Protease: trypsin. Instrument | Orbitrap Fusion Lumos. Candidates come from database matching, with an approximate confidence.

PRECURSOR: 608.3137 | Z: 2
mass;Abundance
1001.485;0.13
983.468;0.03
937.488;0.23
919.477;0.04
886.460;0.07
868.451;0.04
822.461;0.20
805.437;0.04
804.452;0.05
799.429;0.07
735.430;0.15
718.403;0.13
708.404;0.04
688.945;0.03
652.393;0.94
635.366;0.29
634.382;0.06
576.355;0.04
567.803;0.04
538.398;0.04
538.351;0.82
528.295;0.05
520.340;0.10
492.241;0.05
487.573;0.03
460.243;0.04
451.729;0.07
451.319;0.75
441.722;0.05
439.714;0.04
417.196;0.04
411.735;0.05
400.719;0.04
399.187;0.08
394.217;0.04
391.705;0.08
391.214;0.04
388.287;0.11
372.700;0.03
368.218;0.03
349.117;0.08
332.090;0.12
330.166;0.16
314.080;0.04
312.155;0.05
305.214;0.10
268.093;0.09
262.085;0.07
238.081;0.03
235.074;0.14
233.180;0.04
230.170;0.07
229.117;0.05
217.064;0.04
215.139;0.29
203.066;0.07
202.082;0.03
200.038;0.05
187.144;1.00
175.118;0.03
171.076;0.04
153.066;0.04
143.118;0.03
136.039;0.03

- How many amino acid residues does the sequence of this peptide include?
  A total of 8 residues.

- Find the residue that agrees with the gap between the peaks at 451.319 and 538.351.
  The observed gap, 87.032, agrees with the residue mass of serine (S), 87.032.

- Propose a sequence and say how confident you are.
  TLDSM(ox)NSK(tmtpro) (99%)

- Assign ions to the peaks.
  187.144 = a2, 652.393 = y3, 538.351 = y2, 451.319 = y1, 215.139 = b2, 635.366 = y3-NH3, 937.488 = y6-CH4SO, 822.461 = y5-CH4SO, 330.166 = b3, 735.430 = y4-CH4SO, 235.074 = internal-SM(ox), 1001.485 = y6, 520.340 = y2-H2O, 305.214 = intact tag, 391.705 = y4-NH3(2+), 349.117 = internal-SM(ox)N, 399.187 = b4-H2O, 886.460 = y5, 203.066 = internal-DS, 799.429 = y4, 262.085 = internal-M(ox)N, 634.382 = y3-H2O, 492.241 = y6-H2O(2+), 312.155 = b3-H2O, 229.117 = internal-LD, 417.196 = b4, 868.451 = y5-H2O, 391.214 = y4-H2O(2+), 217.064 = internal-SM(ox)-H2O, 983.468 = y6-H2O, 202.082 = internal-NS